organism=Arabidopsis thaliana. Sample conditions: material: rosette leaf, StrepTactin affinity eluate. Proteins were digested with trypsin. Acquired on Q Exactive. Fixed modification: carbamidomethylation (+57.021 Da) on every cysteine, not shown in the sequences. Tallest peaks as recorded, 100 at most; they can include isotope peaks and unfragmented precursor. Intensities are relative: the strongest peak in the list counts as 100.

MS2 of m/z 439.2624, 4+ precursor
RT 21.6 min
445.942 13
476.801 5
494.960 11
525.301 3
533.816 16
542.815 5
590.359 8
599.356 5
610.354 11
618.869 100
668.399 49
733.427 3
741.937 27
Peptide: TGLFVGLNKGHVVTRR
P(correct): 90%
Formula: C78H132N26O20 | Precursor mass error: +5.3 ppm | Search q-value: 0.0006 | Measured neutral mass: 1753.020 Da | Order not shown by the fragments: T1-L3, N8-R16
Assigned peaks: 533.816 -> y9++ | 590.359 -> y10++ | 618.869 -> y11++ | 668.399 -> y12++ | 445.942 -> y12+++ | 741.937 -> y13++ | 494.960 -> y13+++ | 525.301 -> y9-NH3++ | 610.354 -> y11-NH3++ | 733.427 -> y13-NH3++